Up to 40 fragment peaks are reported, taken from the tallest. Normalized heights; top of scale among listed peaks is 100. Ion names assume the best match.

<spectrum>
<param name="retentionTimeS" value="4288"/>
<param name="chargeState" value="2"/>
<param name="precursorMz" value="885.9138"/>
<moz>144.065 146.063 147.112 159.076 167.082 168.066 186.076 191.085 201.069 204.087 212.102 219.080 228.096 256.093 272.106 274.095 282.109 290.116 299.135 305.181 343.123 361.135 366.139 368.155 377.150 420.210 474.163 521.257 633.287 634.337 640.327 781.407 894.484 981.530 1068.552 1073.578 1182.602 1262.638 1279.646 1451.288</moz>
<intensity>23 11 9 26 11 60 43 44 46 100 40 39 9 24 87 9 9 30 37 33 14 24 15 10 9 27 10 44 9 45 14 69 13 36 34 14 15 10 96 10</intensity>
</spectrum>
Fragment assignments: 147.112 (y1), 305.181 (y3), 420.210 (y4), 521.257 (y5), 634.337 (y6), 781.407 (y7), 894.484 (y8), 981.530 (y9), 1068.552 (y10), 1182.602 (y11), 1279.646 (y12), 640.327 (y12++), 219.080 (b2), 290.116 (b3), 377.150 (b4), 1262.638 (y12-NH3), 201.069 (b2-H2O), 272.106 (b3-H2O), 474.163 (b5-H2O), 191.085 (a2), 159.076 (internal SA), 212.102 (internal PN), 299.135 (internal PNS), 361.135 (internal SASD)
Best hit: MSASDPNSSIFLTDSAK
How sure: near certain
Runners-up: none
PTMs: none
Elemental formula: C74H119N19O29S
Share of listed intensity explained: 69%
Bond coverage: 14 of 16
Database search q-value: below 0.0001
Source protein: Tryptophan--tRNA ligase, cytoplasmic (WARS1, A0A9L0R368)
Protein positions: 345-361
Precursor neutral mass: 1769.813 Da

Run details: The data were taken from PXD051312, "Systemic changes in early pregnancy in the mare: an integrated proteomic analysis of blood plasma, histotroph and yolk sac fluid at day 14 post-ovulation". The biological material was derived from Equus caballus. Protease for the digest: trypsin. Fragmentation type: HCD.